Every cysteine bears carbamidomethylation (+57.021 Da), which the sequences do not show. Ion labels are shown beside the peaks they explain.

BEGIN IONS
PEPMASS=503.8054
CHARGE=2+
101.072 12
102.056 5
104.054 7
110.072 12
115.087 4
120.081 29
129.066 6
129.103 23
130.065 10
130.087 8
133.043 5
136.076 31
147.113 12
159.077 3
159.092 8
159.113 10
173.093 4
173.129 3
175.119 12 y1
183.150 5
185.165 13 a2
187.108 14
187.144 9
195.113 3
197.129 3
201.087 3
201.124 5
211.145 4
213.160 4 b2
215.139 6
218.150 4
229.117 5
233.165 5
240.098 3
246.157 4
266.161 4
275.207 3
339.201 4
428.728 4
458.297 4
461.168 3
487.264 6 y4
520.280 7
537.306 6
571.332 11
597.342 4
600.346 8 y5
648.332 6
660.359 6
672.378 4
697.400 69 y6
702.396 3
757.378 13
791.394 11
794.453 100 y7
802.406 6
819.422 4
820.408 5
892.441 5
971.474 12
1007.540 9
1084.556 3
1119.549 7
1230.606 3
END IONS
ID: VLPPLTNPR (98%)
Mods: none | Chemical formula: C46H79N13O12 | Monoisotopic mass: 1005.5971 Da | Mass error: -0.9 ppm | Share of listed intensity explained: 34% | Bond coverage: 5 of 8 | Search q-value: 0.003 | Protein match: Pumillio RNA binding protein, putative (Tb10.26.0140, Q389G5) | Residues: 134-142 | Organism: Trypanosoma brucei | Residues whose order the peaks leave open: V1-L2, T6-P8

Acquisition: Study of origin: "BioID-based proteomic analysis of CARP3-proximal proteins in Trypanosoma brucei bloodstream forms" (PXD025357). Derived from Trypanosoma brucei. Sample details: material: cells; time: bloodstream form. The sample was digested using trypsin. Measured on Q Exactive. These are deconvoluted peaks, so an ion of higher charge, the precursor included, can appear at its 1+ m/z.